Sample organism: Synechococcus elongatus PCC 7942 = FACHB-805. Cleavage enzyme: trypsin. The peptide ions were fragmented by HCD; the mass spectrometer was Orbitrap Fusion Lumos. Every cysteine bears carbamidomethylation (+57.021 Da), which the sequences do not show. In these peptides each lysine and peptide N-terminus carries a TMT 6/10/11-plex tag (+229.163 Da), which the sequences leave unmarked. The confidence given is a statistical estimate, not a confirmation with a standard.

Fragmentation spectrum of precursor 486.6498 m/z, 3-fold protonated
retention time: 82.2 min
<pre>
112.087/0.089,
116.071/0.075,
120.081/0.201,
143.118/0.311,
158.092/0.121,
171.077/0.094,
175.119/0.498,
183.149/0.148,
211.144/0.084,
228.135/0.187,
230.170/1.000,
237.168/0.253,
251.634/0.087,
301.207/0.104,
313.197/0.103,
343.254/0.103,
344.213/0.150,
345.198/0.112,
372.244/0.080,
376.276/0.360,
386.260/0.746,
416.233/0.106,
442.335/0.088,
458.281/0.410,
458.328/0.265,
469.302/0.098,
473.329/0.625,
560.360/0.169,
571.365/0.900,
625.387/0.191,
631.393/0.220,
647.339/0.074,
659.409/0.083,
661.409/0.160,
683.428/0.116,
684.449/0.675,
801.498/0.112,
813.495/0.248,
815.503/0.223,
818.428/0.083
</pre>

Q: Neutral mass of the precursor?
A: Using (m/z − 1.00728) × 3, the mass is 1456.928 Da.

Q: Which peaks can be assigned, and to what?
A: 376.276 is y(1) +K; 473.329 is y(2) +P; 237.168 is y(2)^2+; 560.360 is y(3) +S; 661.409 is y(4) +T; 345.198 is b(1) +D; 458.281 is b(2) +L; 571.365 is b(3) +L; 684.449 is b(4) +L; 230.170 is whole tag

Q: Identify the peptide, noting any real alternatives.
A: DLLLLTSPK - very strong